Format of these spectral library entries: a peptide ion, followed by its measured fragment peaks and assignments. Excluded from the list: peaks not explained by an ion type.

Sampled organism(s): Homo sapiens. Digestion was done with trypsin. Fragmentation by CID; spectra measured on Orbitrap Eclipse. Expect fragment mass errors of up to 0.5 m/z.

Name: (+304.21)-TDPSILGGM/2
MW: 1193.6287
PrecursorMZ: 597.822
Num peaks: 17
207.05 46 y2
264.09 161 y3
377.17 462 y4
378.17 55 y4 isotope
490.36 69 y5
521.26 192 b2
588.69 238 parent-H2O++
674.36 122 y7
705.43 133 b4
706.43 69 b4 isotope
800.47 40 b5-H2O
818.46 999 b5
819.43 154 b5 isotope
931.55 648 b6
932.55 218 b6 isotope
988.57 135 b7
1045.57 80 b8
How sure: secure

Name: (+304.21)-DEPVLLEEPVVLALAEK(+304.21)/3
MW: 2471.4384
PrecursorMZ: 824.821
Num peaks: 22
451.34 312 y1
452.35 55 y1 isotope
562.38 81 y2-H2O
580.37 530 y2
581.34 142 y2 isotope
633.40 90 y3-H2O
651.45 357 y3
652.43 87 y3 isotope
713.55 95 b10++
763.12 538 b11++
764.37 199 y4
765.47 49 y4 isotope
835.48 54 y5
855.20 962 b13++
858.49 35 b5
911.72 999 b14++
947.26 959 b15++
971.55 40 b6
1011.78 201 b16++
1100.69 56 b7
1229.68 95 b8
1230.69 65 b8 isotope
How sure: secure